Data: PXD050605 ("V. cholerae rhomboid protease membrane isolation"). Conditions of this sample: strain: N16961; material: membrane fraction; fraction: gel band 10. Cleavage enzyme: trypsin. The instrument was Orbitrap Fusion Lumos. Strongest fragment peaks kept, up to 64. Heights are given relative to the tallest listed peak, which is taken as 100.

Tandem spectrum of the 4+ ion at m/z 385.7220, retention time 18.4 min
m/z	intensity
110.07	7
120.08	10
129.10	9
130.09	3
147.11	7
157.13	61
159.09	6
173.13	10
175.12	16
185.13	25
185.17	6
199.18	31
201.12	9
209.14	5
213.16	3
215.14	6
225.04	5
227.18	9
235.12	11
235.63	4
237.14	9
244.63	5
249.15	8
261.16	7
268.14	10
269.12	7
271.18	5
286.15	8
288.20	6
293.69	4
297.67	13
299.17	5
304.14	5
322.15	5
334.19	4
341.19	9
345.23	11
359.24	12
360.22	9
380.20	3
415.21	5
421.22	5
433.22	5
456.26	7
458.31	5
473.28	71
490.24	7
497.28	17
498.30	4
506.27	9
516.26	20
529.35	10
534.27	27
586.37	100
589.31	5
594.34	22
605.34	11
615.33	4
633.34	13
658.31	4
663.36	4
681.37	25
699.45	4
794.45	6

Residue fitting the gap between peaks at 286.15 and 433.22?
Observed 147.07, residue mass 147.07, matched to phenylalanine (F).

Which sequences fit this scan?
ERFTVLISPHVNK (99%)

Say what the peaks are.
b4 = 534.27 | y6 = 681.37 | y5 = 594.34 | b4-H2O = 516.26 | y4 = 497.28 | b5 = 633.34 | y5^2 = 297.67 | a5 = 605.34 | b2-H2O = 268.14 | immonium F = 120.08 | y3 = 360.22 | y6^2 = 341.19 | a4 = 506.27 | y1-H2O = 129.10 | b2 = 286.15 | y4^2 = 249.15 | b2-NH3 = 269.12 | y1 = 147.11 | y2 = 261.16 | immonium H = 110.07 | y7 = 794.45 | b3-H2O = 415.21 | b3 = 433.22 | SPH internal = 322.15 | SPH-H2O internal = 304.14 | SPHV internal = 421.22 | PHV internal = 334.19 | b5-H2O = 615.33 | y6-H2O = 663.36 | y1-NH3 = 130.09
Looks chimeric with: ALINALR (2+, m/z 385.75): y1 = 175.12 | b2 = 185.13 | y2 = 288.20 | y3 = 359.24 | y4 = 473.28 | y5 = 586.37 | y6 = 699.45